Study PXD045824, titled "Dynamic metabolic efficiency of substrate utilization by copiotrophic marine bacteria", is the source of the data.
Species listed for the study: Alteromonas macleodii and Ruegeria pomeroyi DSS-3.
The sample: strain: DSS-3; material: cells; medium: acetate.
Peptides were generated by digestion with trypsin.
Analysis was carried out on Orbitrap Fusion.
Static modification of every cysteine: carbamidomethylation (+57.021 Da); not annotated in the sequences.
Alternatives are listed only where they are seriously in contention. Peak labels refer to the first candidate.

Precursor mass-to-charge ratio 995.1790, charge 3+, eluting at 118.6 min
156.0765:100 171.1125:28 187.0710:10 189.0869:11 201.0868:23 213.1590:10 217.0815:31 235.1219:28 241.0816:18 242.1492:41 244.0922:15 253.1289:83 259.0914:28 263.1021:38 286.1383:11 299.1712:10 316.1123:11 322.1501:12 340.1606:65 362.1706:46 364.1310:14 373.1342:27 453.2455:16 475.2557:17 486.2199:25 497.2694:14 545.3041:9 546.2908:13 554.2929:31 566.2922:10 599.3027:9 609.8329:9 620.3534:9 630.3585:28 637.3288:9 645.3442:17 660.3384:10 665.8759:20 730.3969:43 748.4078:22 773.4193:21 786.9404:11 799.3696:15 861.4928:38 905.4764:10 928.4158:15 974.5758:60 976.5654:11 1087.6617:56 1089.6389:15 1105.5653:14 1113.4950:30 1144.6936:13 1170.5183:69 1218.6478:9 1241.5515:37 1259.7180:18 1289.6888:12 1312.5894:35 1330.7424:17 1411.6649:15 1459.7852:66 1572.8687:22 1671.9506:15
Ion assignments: 156.0765 (y(1)), 171.1125 (b(2)), 187.0710 (internal-DA), 201.0868 (internal-AE), 213.1590 (internal-IV), 242.1492 (b(3)), 244.0922 (internal-EN), 253.1289 (y(2)), 286.1383 (internal-LGD), 299.1712 (internal-VAAG), 316.1123 (internal-DAE), 322.1501 (y(3)-18), 340.1606 (y(3)), 373.1342 (internal-GDAE), 453.2455 (y(4)), 554.2929 (y(5)), 630.3585 (b(13)^2), 665.8759 (b(14)^2), 730.3969 (b(15)^2), 748.4078 (b(8)), 786.9404 (b(16)^2), 799.3696 (y(7)), 861.4928 (b(9)), 928.4158 (y(8)), 974.5758 (b(10)), 1087.6617 (b(11)), 1113.4950 (y(10)), 1170.5183 (y(11)), 1241.5515 (y(12)), 1259.7180 (b(13)), 1312.5894 (y(13)), 1330.7424 (b(14)), 1411.6649 (y(14)), 1459.7852 (b(15)), 1572.8687 (b(16)), 1671.9506 (b(17))
Putative IDs:
  AVALGAQHILLGDAEIVAAGGQENMTLSPH	0.99
Modified residues: none
Chemical formula: C129H211N37O42S
Calculated mass: 2982.5233 Da
Intensity explained: 71%
Backbone bonds with an ion: 21 of 29
Protein match: Acetyl-CoA acetyltransferase (phbA, Q5LXA8)
Location: 94-123
Residues whose order the peaks leave open: A1-V2, L4-H8, G12-D13, G21-Q22, N24-M25